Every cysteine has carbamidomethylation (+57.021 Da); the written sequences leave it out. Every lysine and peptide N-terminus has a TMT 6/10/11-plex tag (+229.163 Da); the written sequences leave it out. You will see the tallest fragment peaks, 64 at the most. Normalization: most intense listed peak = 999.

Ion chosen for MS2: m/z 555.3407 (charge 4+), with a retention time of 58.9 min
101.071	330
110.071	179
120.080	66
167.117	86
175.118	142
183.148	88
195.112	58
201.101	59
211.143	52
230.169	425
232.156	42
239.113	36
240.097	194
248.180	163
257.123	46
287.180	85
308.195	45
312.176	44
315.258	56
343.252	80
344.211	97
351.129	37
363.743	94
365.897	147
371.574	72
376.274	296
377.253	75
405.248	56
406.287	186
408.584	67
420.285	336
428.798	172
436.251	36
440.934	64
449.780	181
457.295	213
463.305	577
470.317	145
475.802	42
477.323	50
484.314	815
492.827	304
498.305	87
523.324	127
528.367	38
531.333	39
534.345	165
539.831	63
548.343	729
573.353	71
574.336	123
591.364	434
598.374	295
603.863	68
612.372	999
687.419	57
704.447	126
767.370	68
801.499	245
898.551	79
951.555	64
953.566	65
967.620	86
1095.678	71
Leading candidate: VR[+14.0157]INLQQQPPPLQSK, weak
Fragment ions:
m/z 101.07: immonium Q
m/z 167.12: internal-PP-CO
m/z 183.15: internal-PL-CO
m/z 195.11: internal-PP
m/z 211.14: internal-PL
m/z 230.17: intact tag
m/z 232.16: y2²⁺
m/z 257.12: internal-QQ
m/z 287.18: y3-H2O²⁺
m/z 308.20: internal-PPL
m/z 344.21: y4-NH3²⁺
m/z 363.74: b4²⁺
m/z 376.27: y1
m/z 405.25: internal-PPPL
m/z 420.29: b5²⁺
m/z 436.25: internal-PPLQ
m/z 449.78: y6²⁺
m/z 463.31: y2
m/z 475.80: b6-NH3²⁺
m/z 484.31: b6²⁺
m/z 498.31: y7²⁺
m/z 539.83: b7-NH3²⁺
m/z 548.34: b7²⁺
m/z 573.35: y3-H2O
m/z 574.34: y3-NH3
m/z 591.36: y3
m/z 603.86: b8-NH3²⁺
m/z 612.37: b8²⁺
m/z 687.42: y4-NH3
m/z 704.45: y4
m/z 801.50: y5
m/z 898.55: y6
m/z 967.62: b6
m/z 1095.68: b7

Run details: The sample was obtained from Mus musculus. Sample conditions: material: CD4+ T cell blasts; extract: streptavidin affinity purification; mixed: p110δ-AviTag vs control pull-down, unstimulated vs TCR-stimulated. The digestion used trypsin. Fragmentation by HCD; spectra measured on Q Exactive Plus.